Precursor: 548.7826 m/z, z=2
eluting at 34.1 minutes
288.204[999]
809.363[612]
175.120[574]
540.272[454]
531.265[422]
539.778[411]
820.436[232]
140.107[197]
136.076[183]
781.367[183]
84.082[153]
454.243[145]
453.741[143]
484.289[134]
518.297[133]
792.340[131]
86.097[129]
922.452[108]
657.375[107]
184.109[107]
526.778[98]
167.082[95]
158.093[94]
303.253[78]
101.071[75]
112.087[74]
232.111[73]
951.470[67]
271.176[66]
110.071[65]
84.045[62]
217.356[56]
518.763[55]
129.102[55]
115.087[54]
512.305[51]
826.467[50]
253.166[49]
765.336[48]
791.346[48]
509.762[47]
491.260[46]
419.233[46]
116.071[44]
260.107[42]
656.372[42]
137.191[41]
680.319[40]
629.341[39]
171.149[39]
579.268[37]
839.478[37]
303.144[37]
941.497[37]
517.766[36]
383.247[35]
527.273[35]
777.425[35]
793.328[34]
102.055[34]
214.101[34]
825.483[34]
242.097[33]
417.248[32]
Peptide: QMYRTEIR (almost certain, 99%)
Elemental formula: C46H77N15O14S
Theoretical neutral mass: 1095.5495 Da
Precursor mass error: +1.0 ppm
Cleavages seen: 5 of 7
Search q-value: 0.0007
Protein: Large ribosomal subunit protein uL30 (RPL7, P18124)
Residues: 63-70
What each peak is:
y1 175.120
y2 288.204
y3 417.248
y4 518.297
y6++ 419.233
b2 260.107
b4 579.268
b5 680.319
b6 809.363
b7 922.452
y1-NH3 158.093
y2-NH3 271.176
y5-NH3 657.375
y6-NH3 820.436
y7-NH3 951.470
b2-H2O 242.097
b6-H2O 791.346
b6-NH3 792.340
a1 101.071
a2 232.111
a6 781.367
prec-H2O++ 539.778
prec-NH3++ 540.272
imm. E-H2O 84.045
imm. L/I 86.097
imm. E 102.055
imm. R-NH3 112.087
imm. Y 136.076

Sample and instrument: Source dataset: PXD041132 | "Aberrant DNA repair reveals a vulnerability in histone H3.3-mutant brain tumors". Taxonomy: Homo sapiens. Experimental condition: strain: U2OS; material: cells (histone gel bands from total extract). The proteins had been digested by trypsin. Fragment spectra were generated by HCD and measured on Q Exactive HF.